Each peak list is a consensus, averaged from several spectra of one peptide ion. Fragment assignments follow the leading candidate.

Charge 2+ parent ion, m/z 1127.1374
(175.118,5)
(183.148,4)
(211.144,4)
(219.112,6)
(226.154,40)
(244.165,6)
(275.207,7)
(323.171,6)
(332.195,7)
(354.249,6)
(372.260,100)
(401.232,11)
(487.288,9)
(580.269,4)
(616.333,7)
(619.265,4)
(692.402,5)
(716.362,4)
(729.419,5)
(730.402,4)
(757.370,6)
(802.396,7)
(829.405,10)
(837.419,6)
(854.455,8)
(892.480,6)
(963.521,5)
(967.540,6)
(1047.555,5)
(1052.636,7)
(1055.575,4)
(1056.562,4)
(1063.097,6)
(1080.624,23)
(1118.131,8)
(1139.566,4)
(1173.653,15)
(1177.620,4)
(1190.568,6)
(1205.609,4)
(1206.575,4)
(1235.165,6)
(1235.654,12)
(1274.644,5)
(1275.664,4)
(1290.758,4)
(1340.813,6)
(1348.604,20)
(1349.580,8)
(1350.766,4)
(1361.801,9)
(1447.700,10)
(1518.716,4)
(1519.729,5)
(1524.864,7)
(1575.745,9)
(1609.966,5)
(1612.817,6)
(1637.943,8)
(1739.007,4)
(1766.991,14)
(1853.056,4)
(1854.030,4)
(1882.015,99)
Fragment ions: 372.260 y3, 1882.015 b16, 226.154 int PK, 1080.624 b9, 1173.653 y10, 1766.991 b15, 401.232 b3, 487.288 y4, 1361.801 b12, 1118.131 precursor-H2O²⁺, 1637.943 b14, 854.455 b7, 616.333 y5, 1524.864 b13, 1052.636 a9, 275.207 y2, 967.540 b8, 354.249 y3-H2O, 892.480 y7, 837.419 b7-NH3, 729.419 y6, 1609.966 a14, 963.521 y8, 211.144 int PL, 1290.758 b11, 1853.056 y16, 1739.007 a15, 183.148 int PL-CO, 1854.030 a16
Best hit: MLRPLNELLPLAYIEDPKK (99%)
Monoisotopic mass: 2252.2603 Da; Matched intensity: 68%; Bond coverage: 11 of 18; Stretches of unproven order: M1-R3, P4-E7, P10-L11

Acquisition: In terms of species, the sample is from Mus musculus. Dissociation method: HCD.